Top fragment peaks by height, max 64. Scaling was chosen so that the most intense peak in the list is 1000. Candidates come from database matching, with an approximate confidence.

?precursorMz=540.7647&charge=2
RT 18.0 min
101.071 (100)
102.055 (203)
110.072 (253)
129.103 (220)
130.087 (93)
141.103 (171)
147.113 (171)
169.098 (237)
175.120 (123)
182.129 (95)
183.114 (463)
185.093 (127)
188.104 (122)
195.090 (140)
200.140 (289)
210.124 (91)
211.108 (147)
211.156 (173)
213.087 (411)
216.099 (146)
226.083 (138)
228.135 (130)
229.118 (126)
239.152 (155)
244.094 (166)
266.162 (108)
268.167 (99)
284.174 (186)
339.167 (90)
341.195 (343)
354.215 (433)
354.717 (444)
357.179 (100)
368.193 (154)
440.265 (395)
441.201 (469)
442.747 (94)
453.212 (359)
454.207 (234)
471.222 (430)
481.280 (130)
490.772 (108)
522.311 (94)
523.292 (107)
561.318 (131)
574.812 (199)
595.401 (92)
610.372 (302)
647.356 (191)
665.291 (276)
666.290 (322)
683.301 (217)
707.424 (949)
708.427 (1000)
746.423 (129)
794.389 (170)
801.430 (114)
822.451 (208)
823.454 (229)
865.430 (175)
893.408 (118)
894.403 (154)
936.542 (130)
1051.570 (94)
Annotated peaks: {"147.113": "y1", "794.389": "y6", "865.430": "y7", "216.099": "b2", "129.103": "y1-H2O", "130.087": "y1-NH3", "801.430": "y7-CH4SO", "188.104": "a2"}
First choice: NTASNM(+15.99)LWK (prob. 90%)
Modified residues: oxidation on M6
Monoisotopic mass: 1079.5070 Da
Mass error: +7.3 ppm
Matched intensity: 9%
Probable co-eluting peptide: QVENPDLDPAVVGHK (3+, m/z 539.95): b2 228.135, y2 284.174, y3 341.195, b3 357.179, y4 440.265, b4 471.222, b6 683.301, y7 707.424, y8 822.451

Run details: Organisms in this study: Nitratidesulfovibrio vulgaris str. Hildenborough and Methanococcus maripaludis S2. Recorded for this sample: material: whole cells; medium: CCMA medium, anaerobic, 37 °C; time: stationary phase. Digestion was done with trypsin. Acquisition: HCD on Orbitrap Exploris 480.